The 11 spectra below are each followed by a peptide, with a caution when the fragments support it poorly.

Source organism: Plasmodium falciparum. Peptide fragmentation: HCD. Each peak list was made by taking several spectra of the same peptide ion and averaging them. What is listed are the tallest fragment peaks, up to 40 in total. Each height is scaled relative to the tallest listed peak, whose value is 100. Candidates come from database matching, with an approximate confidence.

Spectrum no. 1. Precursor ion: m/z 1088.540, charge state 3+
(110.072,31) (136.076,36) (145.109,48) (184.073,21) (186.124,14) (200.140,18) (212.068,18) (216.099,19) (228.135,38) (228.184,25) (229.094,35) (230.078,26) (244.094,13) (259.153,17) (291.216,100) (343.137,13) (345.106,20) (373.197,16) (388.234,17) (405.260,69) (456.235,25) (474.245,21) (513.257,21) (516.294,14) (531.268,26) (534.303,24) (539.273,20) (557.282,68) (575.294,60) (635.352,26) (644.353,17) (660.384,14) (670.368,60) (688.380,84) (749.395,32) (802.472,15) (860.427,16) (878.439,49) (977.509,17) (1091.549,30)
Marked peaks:
  291.216 y1
  688.380 b5
  405.260 y2
  557.282 b4-H2O
  575.294 b4
  670.368 b5-H2O
  878.439 y6
  145.109 whole tag
  228.135 internal IN
  229.094 internal NN
  749.395 y5
  1091.549 y8
  230.078 internal ND
  635.352 y4
  456.235 b3-H2O
  534.303 y3
  474.245 b3
  345.106 internal NDD
  216.099 internal NT
  200.140 internal IN-CO
  259.153 b1
  977.509 y7
  388.234 y2-NH3
  860.427 y6-H2O
  373.197 b2
  660.384 a5
  516.294 y3-H2O
  244.094 internal EN
  343.137 internal NNN
Top candidate: [iTRAQ4plex]-NNTTIINNNMTNLNDDLLNVENTENK[iTRAQ4plex]
Confidence: 99%

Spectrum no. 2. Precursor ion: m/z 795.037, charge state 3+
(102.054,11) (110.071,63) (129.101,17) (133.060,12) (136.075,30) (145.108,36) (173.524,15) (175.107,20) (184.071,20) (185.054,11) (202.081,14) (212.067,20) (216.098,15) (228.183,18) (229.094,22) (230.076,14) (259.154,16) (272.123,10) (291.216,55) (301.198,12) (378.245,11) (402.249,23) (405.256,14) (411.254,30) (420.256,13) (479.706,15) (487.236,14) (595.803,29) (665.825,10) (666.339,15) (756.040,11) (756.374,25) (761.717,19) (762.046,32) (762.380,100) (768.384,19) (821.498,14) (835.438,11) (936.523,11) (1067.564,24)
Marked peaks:
  762.380 parent-H3PO4³⁺
  291.216 y1
  145.108 whole tag
  411.254 y4²⁺
  756.374 y10-NH3²⁺
  1067.564 y6
  402.249 y2-H2O
  259.154 b1
  487.236 b3
  821.498 y4
  420.256 y2
  102.054 imm E
  936.523 y5
Top candidate: [iTRAQ4plex]-NNNS[Phospho]NSNSFIMDEK[iTRAQ4plex]EK[iTRAQ4plex]
Confidence: 45%
Alternative assignments: [iTRAQ4plex]-NNNSNS[Phospho]NSFIMDEK[iTRAQ4plex]EK[iTRAQ4plex] (20%); [iTRAQ4plex]-NNNSNSNS[Phospho]FIMDEK[iTRAQ4plex]EK[iTRAQ4plex] (20%)
The fragments leave the site open.

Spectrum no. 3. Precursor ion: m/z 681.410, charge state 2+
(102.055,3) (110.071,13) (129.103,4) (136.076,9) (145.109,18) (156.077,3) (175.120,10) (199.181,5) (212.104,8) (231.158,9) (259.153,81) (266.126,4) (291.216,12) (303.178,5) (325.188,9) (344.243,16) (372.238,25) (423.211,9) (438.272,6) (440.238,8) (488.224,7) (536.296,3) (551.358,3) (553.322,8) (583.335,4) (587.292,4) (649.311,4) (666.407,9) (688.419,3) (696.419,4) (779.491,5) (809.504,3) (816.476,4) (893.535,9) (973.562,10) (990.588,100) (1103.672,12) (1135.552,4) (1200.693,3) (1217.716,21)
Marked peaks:
  990.588 y8
  259.153 b1
  372.238 b2
  145.109 whole tag
  344.243 a2
  110.071 imm H
  1103.672 y9
  973.562 y8-NH3
  175.120 y1
  666.407 y5
  325.188 internal IPN
  423.211 y3-NH3
  893.535 y7
  231.158 a1
  440.238 y3
  553.322 y4
  212.104 internal PN
  438.272 internal IPNI
  303.178 y2
  779.491 y6
  583.335 b4
  696.419 b5
  266.126 internal HQ
  809.504 b6
  688.419 internal PNIIIH
  551.358 internal PNIII
  536.296 y4-NH3
Top candidate: [iTRAQ4plex]-NIPNIIIHQR
Confidence: 99%

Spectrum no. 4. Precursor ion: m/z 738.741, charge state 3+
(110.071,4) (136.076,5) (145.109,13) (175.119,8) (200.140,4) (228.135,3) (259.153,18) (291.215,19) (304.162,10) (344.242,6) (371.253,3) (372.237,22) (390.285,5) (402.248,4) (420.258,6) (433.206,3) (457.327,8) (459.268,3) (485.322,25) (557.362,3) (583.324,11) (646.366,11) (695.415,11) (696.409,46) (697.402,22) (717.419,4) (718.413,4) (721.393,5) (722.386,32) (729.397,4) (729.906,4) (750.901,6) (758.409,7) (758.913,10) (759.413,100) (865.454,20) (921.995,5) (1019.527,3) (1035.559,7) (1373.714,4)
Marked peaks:
  759.413 y10²⁺
  485.322 b3
  372.237 b2
  697.402 b5
  865.454 y12²⁺
  259.153 b1
  145.109 whole tag
  646.366 y8²⁺
  304.162 y2
  175.119 y1
  457.327 a3
  344.242 a2
  750.901 y10-NH3²⁺
  921.995 y13²⁺
  402.248 internal EK[iTRAQ4plex]
  1019.527 y7
  433.206 y3
Top candidate: [iTRAQ4plex]-NILPDPEK[iTRAQ4plex]AK[iTRAQ4plex]NEEER
Confidence: 99%

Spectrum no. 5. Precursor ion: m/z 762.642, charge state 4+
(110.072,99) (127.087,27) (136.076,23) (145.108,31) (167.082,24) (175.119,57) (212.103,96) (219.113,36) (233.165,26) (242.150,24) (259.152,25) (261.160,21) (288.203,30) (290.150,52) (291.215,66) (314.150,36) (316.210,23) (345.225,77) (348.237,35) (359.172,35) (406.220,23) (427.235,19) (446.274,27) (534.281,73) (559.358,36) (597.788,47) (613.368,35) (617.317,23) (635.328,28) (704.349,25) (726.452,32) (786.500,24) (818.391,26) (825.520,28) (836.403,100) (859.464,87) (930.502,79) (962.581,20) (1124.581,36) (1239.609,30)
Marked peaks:
  836.403 b6
  110.072 imm H
  212.103 internal NP
  859.464 y9
  930.502 y10
  345.225 y3
  534.281 b3
  175.119 y1
  290.150 internal FAA
  1124.581 y12
  219.113 internal FA
  359.172 internal PNF
  145.108 whole tag
  1239.609 y13
  635.328 b4
  818.391 b6-H2O
  233.165 internal FL-CO
  704.349 b5-H2O
  259.152 b1
  242.150 internal AAV
  617.317 b4-H2O
  406.220 b2
  261.160 internal FL
Top candidate: [iTRAQ4plex]-NFQTSNPNFLFAAVIDGHAGGTIADVAR
Confidence: 90%

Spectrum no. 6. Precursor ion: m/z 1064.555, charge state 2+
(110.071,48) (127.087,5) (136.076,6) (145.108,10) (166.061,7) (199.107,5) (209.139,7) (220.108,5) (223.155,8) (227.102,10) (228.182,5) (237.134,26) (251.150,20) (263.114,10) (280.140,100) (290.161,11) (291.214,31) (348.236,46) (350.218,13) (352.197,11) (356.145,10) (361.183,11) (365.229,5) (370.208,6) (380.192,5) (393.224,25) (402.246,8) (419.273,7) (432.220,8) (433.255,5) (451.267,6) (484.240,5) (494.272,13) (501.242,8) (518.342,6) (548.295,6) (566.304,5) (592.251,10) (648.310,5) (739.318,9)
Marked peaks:
  291.214 y1
  361.183 b2
  592.251 b4
  145.108 whole tag
  739.318 b5
  432.220 b3
  402.246 y2-NH3
  419.273 y2
  518.342 y3
Top candidate: [iTRAQ4plex]-TDAC[Carbamidomethyl]FIC[Carbamidomethyl]VIGSELVQK[iTRAQ4plex]
Confidence: 90%

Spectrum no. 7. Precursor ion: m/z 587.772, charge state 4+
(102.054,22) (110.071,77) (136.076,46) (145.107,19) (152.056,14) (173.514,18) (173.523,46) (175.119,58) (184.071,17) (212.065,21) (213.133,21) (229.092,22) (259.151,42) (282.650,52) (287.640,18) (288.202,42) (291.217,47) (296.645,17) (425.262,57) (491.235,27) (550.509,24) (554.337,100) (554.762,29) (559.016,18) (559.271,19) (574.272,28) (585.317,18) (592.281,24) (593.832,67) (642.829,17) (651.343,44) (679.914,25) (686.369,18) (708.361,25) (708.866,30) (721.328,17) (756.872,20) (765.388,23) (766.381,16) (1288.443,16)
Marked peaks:
  110.071 imm H
  593.832 y8²⁺
  175.119 y1
  425.262 y3
  136.076 imm Y
  651.343 y9²⁺
  259.151 b1
  288.202 y2
  708.866 y10²⁺+i
  491.235 b3-H3PO4
  708.361 y10²⁺
  592.281 b4-H3PO4
  765.388 y11²⁺
  229.092 internal NN
  102.054 imm E
  213.133 y3²⁺
  756.872 y11-NH3²⁺
  145.107 whole tag
  585.317 y8-NH3²⁺
  686.369 y5
  721.328 b5-H3PO4
  642.829 y9-NH3²⁺
Top candidate: [iTRAQ4plex]-NYS[Phospho]TENNDNK[iTRAQ4plex]NNFHIR
Confidence: 90%
Alternative assignments: [iTRAQ4plex]-NYST[Phospho]ENNDNK[iTRAQ4plex]NNFHIR (10%)
The fragments leave the site open.

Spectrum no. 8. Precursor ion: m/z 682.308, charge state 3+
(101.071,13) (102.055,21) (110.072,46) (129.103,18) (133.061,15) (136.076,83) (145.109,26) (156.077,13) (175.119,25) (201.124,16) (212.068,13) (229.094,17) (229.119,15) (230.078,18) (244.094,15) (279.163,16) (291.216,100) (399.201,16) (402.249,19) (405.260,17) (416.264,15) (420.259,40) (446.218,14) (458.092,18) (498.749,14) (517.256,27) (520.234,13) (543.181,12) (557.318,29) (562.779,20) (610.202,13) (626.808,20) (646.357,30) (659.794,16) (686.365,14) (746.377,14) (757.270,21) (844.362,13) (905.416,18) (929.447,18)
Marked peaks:
  291.216 y1
  110.072 imm H
  420.259 y2
  557.318 y3
  145.109 whole tag
  757.270 b5-H2O
  102.055 imm E
  402.249 y2-H2O
  929.447 y6
  905.416 b7-H3PO4
  230.078 internal DN
  279.163 y3²⁺
  201.124 internal LD-CO
  399.201 y5-NH3²⁺
  229.119 internal LD
  244.094 internal DQ
  686.365 y4
  101.071 imm Q
  610.202 b4-H2O
Top candidate: [iTRAQ4plex]-S[Phospho]DNSFLDIDQEHEK[iTRAQ4plex]
Confidence: 80%
Alternative assignments: [iTRAQ4plex]-SDNS[Phospho]FLDIDQEHEK[iTRAQ4plex] (5%)
The fragments leave the site open.

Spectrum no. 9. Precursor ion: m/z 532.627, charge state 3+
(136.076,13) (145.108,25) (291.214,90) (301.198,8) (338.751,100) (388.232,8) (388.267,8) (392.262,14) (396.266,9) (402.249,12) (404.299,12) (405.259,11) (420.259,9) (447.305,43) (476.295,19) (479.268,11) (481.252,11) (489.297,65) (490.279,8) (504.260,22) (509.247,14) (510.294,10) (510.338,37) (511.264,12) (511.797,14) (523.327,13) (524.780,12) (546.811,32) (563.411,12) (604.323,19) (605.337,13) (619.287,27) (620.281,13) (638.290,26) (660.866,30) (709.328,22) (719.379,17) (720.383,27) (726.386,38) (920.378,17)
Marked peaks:
  338.751 y3²⁺
  291.214 y1
  489.297 y6²⁺
  546.811 y7²⁺
  660.866 y9²⁺
  619.287 b4
  145.108 whole tag
  504.260 b3
  604.323 y8²⁺
  920.378 b7
  620.281 b4+i
  563.411 y2
  396.266 y4²⁺
Top candidate: [iTRAQ4plex]-MIDDGEDIK[iTRAQ4plex]K[iTRAQ4plex]
Confidence: 99%

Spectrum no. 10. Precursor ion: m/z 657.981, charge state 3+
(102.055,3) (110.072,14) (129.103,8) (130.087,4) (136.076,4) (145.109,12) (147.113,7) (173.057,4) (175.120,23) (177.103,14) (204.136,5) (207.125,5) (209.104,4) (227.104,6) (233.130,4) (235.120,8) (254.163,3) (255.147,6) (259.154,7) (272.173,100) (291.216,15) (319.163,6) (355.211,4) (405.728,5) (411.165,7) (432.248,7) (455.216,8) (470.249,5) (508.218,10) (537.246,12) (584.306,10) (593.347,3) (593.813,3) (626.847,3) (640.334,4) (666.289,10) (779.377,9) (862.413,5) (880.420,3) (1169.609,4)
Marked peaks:
  272.173 y2
  175.120 y1
  110.072 imm H
  145.109 whole tag
  537.246 b3
  508.218 internal PHASD
  666.289 b4
  779.377 b5
  235.120 internal PH
  259.154 b1
  411.165 internal HASD
  255.147 y2-NH3
  207.125 internal PH-CO
  862.413 b6-H2O
  136.076 imm Y
  209.104 internal HA
  880.420 b6
  102.055 imm E
  254.163 y2-H2O
Top candidate: [iTRAQ4plex]-NYDELTAQNPHASDPR
Confidence: 90%

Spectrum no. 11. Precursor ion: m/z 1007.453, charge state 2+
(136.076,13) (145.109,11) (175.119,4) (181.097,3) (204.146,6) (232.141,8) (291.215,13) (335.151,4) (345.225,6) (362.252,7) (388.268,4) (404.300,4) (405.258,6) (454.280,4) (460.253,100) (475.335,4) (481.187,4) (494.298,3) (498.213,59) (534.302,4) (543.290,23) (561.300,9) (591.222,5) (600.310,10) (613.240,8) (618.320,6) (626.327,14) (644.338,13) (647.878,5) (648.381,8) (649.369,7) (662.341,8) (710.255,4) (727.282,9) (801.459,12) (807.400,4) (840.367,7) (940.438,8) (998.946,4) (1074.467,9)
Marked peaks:
  460.253 b3
  498.213 y3
  543.290 b4-H2O
  644.338 b5-H2O
  136.076 imm Y
  145.109 whole tag
  1074.467 y8
  727.282 y5
  561.300 b4
  940.438 b7
  662.341 b5
  232.141 b1
  613.240 y4
  840.367 y6
  204.146 a1
  345.225 b2
  998.946 parent-NH3²⁺
  335.151 y2
  710.255 y5-NH3
  807.400 b6-H2O
  481.187 y3-NH3
  175.119 y1
Top candidate: [iTRAQ4plex]-SLDTTYDSFLNDYC[Carbamidomethyl]R
Confidence: 99%